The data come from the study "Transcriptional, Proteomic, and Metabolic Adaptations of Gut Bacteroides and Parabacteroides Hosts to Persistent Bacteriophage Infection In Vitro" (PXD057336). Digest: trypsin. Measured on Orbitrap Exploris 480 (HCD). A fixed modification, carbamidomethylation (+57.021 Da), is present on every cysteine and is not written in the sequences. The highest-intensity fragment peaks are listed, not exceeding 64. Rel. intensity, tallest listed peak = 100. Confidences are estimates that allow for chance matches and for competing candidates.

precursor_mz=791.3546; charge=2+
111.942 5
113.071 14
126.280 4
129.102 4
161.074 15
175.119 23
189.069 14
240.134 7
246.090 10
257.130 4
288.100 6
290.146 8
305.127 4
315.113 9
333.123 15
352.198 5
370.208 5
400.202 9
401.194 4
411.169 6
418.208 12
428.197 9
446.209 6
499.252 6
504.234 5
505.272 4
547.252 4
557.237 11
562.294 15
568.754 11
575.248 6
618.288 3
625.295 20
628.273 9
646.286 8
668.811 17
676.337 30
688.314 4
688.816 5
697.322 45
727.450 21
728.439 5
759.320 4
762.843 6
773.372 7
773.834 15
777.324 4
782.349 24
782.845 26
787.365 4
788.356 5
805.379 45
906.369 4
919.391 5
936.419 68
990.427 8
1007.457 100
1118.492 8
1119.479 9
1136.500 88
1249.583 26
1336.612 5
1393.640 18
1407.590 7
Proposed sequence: GMGSLEAMENGSKDR
Confidence: near certain
PTMs: none
Formula: C61H104N20O25S2
Calculated monoisotopic mass: 1580.6923 Da
Cleavages seen: 13 of 14
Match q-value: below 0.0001
Residues whose order the peaks leave open: S12-K13
Matched peaks:
161.074,a(2)
175.119,y(1)
189.069,b(2)
246.090,b(3)
290.146,y(2)
305.127,a(4)
315.113,b(4)-H2O
333.123,b(4)
428.197,b(5)-H2O
446.209,b(5)
504.234,y(9)++
505.272,y(4)
547.252,a(6)
557.237,b(6)-H2O
562.294,y(5)
568.754,y(10)++
575.248,b(6)
618.288,a(7)
625.295,y(11)++
628.273,b(7)-H2O
646.286,b(7)
668.811,y(12)++
676.337,y(6)
688.314,y(13)-H2O++
688.816,y(13)-H2O++ isotope
697.322,y(13)++
759.320,b(8)-H2O
762.843,y(14)++
777.324,b(8)
782.349,parent-H2O++
782.845,parent-NH3++
787.365,y(7)-H2O
788.356,y(7)-NH3
805.379,y(7)
906.369,b(9)
919.391,y(8)-NH3
936.419,y(8)
990.427,y(9)-NH3
1007.457,y(9)
1118.492,y(10)-H2O
1119.479,y(10)-NH3
1136.500,y(10)
1249.583,y(11)
1336.612,y(12)
1393.640,y(13)
1407.590,b(14)